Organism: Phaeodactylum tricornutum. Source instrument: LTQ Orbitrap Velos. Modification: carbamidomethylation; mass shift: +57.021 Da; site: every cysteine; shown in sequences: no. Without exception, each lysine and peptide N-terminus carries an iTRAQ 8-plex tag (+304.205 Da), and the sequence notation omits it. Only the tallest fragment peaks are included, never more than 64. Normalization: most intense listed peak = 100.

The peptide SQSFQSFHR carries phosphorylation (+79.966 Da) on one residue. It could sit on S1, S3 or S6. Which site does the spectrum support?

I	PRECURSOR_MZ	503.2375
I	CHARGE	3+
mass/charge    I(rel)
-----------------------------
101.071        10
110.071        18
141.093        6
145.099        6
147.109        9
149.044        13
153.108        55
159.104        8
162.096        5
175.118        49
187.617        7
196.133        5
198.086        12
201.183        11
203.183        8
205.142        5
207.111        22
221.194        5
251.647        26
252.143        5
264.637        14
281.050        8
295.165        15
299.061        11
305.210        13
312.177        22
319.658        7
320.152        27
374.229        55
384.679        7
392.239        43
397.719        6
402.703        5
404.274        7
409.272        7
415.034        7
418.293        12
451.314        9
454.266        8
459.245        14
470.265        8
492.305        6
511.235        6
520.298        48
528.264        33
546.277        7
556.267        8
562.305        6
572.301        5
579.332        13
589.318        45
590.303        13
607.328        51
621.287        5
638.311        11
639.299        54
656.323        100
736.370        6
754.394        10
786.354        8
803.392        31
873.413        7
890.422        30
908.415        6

Modification site S6, peptide SQSFQS[+79.9663]FHR. S6 fits b3 at 607.328 and b4 at 754.394; the alternative, S3, fails to. The fragment evidence, b1 at 392.239, b2 at 520.298 and b3 at 607.328, agrees with S6 but not with S1.

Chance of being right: 0.99
Fragment ions: 656.323 is y5-H3PO4; 607.328 is b3; 175.118 is y1; 520.298 is b2; 589.318 is b3-H2O; 392.239 is b1; 528.264 is y4-H3PO4; 803.392 is y6-H3PO4; 890.422 is y7-H3PO4; 312.177 is y2; 110.071 is imm H; 264.637 is y4-H3PO4++; 459.245 is y3; 590.303 is b3-NH3; 579.332 is a3; 305.210 is tag ion; 754.394 is b4; 101.071 is imm Q; 736.370 is b4-H2O; 492.305 is a2